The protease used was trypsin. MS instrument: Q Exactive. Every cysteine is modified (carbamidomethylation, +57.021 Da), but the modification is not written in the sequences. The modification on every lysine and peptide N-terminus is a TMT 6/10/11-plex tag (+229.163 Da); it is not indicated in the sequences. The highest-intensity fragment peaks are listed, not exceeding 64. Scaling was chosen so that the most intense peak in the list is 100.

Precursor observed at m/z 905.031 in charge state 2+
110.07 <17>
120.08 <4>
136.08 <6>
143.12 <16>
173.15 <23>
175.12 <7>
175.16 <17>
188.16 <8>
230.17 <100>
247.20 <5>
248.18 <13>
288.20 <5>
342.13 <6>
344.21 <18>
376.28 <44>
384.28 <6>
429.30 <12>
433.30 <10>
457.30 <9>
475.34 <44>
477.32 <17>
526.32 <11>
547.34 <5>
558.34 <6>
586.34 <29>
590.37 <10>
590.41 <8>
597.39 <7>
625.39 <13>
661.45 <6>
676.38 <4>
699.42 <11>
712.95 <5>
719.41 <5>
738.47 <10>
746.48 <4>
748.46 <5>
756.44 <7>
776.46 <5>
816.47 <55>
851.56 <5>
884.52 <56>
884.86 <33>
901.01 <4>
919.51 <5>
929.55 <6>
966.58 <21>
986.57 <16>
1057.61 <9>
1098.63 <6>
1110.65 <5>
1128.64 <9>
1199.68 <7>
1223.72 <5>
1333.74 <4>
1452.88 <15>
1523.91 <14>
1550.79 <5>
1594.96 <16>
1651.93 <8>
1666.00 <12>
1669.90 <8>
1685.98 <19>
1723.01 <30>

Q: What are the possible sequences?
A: NLEIGYQTAITK
Match probability: 0.99

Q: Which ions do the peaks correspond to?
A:
* 136.08 = immonium Y
* 230.17 = cleaved tag
* 344.21 = b(1)
* 376.28 = y(1)
* 429.30 = a(2)
* 457.30 = b(2)
* 477.32 = y(2)
* 558.34 = a(3)
* 586.34 = b(3)
* 590.41 = y(3)
* 661.45 = y(4)
* 699.42 = b(4)
* 756.44 = b(5)
* 919.51 = b(6)
* 1223.72 = y(9)